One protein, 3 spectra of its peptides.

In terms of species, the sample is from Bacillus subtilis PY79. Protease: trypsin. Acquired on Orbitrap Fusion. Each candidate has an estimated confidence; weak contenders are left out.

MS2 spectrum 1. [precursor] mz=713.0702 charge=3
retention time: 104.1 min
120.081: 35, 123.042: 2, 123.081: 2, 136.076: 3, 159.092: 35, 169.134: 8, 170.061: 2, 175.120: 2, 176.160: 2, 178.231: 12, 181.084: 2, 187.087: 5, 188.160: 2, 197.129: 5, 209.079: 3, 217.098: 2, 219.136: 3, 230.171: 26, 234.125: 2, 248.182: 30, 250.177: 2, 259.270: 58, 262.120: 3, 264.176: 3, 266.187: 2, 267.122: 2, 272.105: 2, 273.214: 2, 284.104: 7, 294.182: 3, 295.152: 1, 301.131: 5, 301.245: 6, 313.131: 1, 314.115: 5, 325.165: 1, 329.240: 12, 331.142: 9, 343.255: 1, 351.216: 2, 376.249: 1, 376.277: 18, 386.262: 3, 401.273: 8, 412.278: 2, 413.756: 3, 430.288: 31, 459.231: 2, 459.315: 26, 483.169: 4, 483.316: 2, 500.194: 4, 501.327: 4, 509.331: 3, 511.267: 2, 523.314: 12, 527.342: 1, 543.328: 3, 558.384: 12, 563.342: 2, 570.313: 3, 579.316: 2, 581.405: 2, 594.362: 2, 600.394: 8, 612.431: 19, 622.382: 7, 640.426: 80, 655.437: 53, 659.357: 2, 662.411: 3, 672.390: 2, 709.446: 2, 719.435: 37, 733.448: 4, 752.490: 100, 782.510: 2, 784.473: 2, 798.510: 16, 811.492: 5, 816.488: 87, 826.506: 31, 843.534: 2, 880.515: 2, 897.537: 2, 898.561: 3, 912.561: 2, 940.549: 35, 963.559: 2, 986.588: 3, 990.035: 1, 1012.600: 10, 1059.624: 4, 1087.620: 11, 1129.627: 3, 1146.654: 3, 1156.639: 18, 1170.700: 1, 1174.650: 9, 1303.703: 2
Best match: [TMT6plex]-VTPLWNFSFPPVM[Oxidation]K[TMT6plex] - 0.99
Assigned peaks: 376.277 y1, 523.314 y2, 622.382 y3, 719.435 y4, 816.488 y5, 963.559 y6, 329.240 b1, 430.288 b2, 527.342 b3, 640.426 b4, 826.506 b5, 940.549 b6, 1087.620 b7, 1174.650 b8, 459.315 y2-CH4SO, 558.384 y3-CH4SO, 655.437 y4-CH4SO, 752.490 y5-CH4SO, 986.588 y7-CH4SO, 412.278 b2-H2O, 509.331 b3-H2O, 1156.639 b8-H2O, 1303.703 b9-H2O, 301.245 a1, 612.431 a4, 798.510 a5, 1059.624 a7, 1146.654 a8, 169.134 int PV-CO, 197.129 int PV, 234.125 int NF-CO, 262.120 int NF, 294.182 int PPV, 301.131 int WN, 511.267 int PLWN, 120.081 imm(F), 159.092 imm(W), 230.171 tag ion

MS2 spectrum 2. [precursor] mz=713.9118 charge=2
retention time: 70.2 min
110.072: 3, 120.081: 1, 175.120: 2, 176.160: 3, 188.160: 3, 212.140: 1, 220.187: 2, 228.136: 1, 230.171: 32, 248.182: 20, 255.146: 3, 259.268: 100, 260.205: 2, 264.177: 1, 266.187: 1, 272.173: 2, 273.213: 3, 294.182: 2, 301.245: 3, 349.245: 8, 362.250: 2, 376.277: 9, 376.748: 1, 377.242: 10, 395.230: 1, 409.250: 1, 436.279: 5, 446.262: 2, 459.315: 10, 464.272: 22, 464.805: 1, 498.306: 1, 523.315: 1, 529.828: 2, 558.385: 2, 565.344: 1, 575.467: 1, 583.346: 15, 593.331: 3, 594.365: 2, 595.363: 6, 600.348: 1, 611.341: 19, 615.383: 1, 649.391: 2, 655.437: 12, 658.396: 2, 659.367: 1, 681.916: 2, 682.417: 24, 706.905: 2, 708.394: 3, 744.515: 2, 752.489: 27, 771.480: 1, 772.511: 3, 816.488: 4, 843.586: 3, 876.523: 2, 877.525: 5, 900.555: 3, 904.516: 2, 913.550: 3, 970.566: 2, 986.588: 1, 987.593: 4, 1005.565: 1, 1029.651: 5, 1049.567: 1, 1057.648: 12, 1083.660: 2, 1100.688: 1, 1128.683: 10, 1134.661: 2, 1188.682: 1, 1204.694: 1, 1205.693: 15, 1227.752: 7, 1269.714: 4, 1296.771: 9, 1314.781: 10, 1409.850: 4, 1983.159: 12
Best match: [TMT6plex]-FSFPPVM[Oxidation]K[TMT6plex] - 0.99
Assigned peaks: 376.277 y1, 523.315 y2, 816.488 y5, 377.242 b1, 464.272 b2, 611.341 b3, 708.394 b4, 904.516 b6, 459.315 y2-CH4SO, 558.385 y3-CH4SO, 655.437 y4-CH4SO, 752.489 y5-CH4SO, 986.588 y7-CH4SO, 446.262 b2-H2O, 593.331 b3-H2O, 349.245 a1, 436.279 a2, 583.346 a3, 876.523 a6, 681.916 prec-CH4SO 2+, 294.182 int PPV, 120.081 imm(F), 230.171 tag ion

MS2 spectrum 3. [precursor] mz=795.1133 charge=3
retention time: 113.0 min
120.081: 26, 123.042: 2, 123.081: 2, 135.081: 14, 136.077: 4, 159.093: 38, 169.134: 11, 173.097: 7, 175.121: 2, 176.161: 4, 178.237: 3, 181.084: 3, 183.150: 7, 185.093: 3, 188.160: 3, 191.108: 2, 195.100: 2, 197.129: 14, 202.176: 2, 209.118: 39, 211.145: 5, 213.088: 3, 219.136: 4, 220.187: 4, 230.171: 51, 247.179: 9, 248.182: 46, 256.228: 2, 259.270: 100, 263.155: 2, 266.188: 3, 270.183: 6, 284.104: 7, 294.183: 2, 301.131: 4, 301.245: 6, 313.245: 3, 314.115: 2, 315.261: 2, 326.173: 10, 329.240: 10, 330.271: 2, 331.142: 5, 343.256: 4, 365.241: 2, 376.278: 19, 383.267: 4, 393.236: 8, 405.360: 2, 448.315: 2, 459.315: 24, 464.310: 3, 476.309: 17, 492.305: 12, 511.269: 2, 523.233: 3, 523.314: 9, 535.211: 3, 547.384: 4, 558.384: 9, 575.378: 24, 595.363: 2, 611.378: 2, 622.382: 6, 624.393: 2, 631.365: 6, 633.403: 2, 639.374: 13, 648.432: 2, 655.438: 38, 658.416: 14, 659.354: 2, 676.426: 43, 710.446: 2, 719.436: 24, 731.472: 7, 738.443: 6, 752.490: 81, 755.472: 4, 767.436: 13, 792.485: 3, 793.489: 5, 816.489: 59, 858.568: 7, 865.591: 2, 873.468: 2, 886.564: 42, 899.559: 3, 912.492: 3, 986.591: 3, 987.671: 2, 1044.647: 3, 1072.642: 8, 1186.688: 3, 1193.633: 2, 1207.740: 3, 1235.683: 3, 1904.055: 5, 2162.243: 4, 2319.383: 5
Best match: [TMT6plex]-VFVTPLWNFSFPPVM[Oxidation]K[TMT6plex] - 0.99
Assigned peaks: 376.278 y1, 523.314 y2, 622.382 y3, 719.436 y4, 816.489 y5, 329.240 b1, 476.309 b2, 575.378 b3, 676.426 b4, 886.564 b6, 1072.642 b7, 1186.688 b8, 459.315 y2-CH4SO, 558.384 y3-CH4SO, 655.438 y4-CH4SO, 752.490 y5-CH4SO, 899.559 y6-CH4SO, 986.591 y7-CH4SO, 658.416 b4-H2O, 755.472 b5-H2O, 301.245 a1, 448.315 a2, 547.384 a3, 648.432 a4, 858.568 a6, 1044.647 a7, 294.183 int PPV, 511.269 int PLWN, 120.081 imm(F), 159.093 imm(W), 230.171 tag ion

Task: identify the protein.
FMN-dependent NADH:quinone oxidoreductase 2 (azoR2, O32224).

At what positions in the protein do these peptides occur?
VFVTPLWNFSFPPVMK (97-112), VTPLWNFSFPPVMK (99-112), FSFPPVMK (105-112).

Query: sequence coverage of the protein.
They cover 16 of 211 residues (8%).